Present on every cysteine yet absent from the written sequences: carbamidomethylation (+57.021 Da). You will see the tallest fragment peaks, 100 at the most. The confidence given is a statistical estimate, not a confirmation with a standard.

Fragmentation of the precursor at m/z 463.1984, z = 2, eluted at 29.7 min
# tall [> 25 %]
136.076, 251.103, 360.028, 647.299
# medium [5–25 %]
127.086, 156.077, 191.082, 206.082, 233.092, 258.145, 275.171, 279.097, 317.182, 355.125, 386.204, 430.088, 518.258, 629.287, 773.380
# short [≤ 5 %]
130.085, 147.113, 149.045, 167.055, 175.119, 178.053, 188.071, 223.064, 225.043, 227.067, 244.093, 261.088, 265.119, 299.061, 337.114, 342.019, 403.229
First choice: DYEDQQK
Chance of being right: 99%
Calculated mass: 924.3825 Da | Bonds covered: 5 of 6 | Source protein: Fibrinogen alpha chain (FGA, P02671) | Residues: 196-202 | Precursor neutral mass: 924.382 Da | Stretches of unproven order: D1-Y2
Fragment matches:
147.113	y1
275.171	y2
403.229	y3
518.258	y4
647.299	y5
279.097	b2
130.085	y1-NH3
258.145	y2-NH3
386.204	y3-NH3
629.287	y5-H2O
261.088	b2-H2O
251.103	a2
244.093	int DQ
136.076	immonium Y

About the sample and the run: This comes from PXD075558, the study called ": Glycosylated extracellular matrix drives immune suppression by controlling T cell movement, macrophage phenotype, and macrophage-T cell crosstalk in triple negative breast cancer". The sample derives from Homo sapiens. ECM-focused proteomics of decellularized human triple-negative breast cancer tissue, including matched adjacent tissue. The sample was digested using trypsin. Instrument for these spectra: Q Exactive.